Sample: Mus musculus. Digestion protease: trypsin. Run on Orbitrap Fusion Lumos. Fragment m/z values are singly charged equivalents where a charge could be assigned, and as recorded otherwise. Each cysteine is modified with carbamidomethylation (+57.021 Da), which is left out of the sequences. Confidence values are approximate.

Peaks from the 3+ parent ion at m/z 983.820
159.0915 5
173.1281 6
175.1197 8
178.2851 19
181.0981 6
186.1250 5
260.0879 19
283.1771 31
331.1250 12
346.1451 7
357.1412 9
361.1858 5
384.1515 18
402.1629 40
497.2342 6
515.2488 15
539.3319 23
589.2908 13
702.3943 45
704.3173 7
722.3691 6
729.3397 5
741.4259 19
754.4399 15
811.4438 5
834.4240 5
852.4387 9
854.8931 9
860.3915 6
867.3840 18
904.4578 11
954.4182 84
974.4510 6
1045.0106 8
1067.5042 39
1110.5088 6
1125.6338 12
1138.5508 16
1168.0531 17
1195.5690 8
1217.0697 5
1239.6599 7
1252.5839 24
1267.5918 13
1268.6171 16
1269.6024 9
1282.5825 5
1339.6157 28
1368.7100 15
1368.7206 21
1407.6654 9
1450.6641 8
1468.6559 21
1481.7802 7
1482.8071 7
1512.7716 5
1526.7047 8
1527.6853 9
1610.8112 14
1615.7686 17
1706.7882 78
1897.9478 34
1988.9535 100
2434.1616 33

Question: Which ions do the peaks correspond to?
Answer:
- y1, 175.1197
- y3, 361.1858
- y3²⁺, 181.0981
- y5, 589.2908
- y6, 704.3173
- y7, 867.3840
- y8, 954.4182
- y9, 1067.5042
- y10, 1195.5690
- y11, 1252.5839
- y12, 1339.6157
- y13, 1468.6559
- b7, 741.4259
- b11, 1125.6338
- b12, 1239.6599
- b13, 1368.7100
- b14, 1481.7802
- b15, 1610.8112
- y13-H2O, 1450.6641
- internal-DSG, 260.0879
- internal-ESGQ, 402.1629

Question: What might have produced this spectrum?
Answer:
1. VDSGILRPSTVNELESGQISYDEVGER, confident

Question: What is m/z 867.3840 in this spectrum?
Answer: At m/z 867.3840 the ion is y7, which denotes the last 7 residues (YDEVGER), charge 1+.

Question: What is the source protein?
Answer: Desmoplakin (Dsp, E9Q557), residues 2235 to 2261.